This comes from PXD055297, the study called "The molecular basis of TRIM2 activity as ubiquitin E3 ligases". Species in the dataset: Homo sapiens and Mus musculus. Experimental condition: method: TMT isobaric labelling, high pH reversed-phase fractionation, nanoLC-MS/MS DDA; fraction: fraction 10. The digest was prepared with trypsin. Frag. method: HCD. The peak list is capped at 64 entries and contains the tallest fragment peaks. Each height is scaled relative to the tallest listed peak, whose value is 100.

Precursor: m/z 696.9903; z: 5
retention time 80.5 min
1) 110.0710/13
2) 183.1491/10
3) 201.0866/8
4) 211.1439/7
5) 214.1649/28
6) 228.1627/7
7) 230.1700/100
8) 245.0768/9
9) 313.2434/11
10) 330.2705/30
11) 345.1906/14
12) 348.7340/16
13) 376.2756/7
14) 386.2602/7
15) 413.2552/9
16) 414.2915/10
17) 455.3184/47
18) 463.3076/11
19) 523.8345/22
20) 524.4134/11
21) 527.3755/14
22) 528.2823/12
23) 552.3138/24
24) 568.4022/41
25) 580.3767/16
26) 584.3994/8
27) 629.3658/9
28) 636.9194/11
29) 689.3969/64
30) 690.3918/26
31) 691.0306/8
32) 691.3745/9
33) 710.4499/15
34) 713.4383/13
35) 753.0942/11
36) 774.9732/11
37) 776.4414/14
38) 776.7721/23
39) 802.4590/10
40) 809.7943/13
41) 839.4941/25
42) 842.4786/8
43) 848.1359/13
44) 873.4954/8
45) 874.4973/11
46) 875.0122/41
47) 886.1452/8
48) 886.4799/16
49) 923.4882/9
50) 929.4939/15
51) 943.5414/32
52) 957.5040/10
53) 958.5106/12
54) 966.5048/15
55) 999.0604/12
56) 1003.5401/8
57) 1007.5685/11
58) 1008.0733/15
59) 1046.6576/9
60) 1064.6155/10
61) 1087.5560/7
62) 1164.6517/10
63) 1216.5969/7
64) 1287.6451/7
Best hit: K[TMT6plex]PLQEDDVAEIQHAEEFLIK[TMT6plex]PESK[TMT6plex] (high, 99%)
Modified residues: a TMT 6/10/11-plex tag on K1, a TMT 6/10/11-plex tag on K20 and a TMT 6/10/11-plex tag on K24; Molecular formula: C148[13C]12H257N34[15N]3O48; Theoretical neutral mass: 3479.9120 Da; Protein's organism: Mus musculus; Stretches of unproven order: K1-P2, A9-I11, P21-E22
Fragment matches: 110.07 = H immonium | 183.15 = int PL-CO | 201.09 = int AE | 211.14 = int PL | 228.16 = b2²⁺ | 230.17 = intact tag | 245.08 = int ED | 330.27 = a1 | 348.73 = b4²⁺ | 376.28 = y1 | 413.26 = b5²⁺ | 455.32 = b2 | 463.31 = y2 | 523.83 = y5²⁺ | 528.28 = b7²⁺ | 568.40 = b3 | 580.38 = y6²⁺ | 629.37 = y12³⁺ | 636.92 = y7²⁺ | 689.40 = y4 | 710.45 = y8²⁺ | 774.97 = y9²⁺ | 776.44 = y16³⁺ | 776.77 = y16³⁺+i | 839.49 = y10²⁺ | 875.01 = y11²⁺ | 886.15 = y19³⁺ | 886.48 = y19³⁺+i | 943.54 = y12²⁺ | 999.06 = y13-NH3²⁺ | 1007.57 = y13²⁺ | 1008.07 = y13²⁺+i | 1046.66 = y5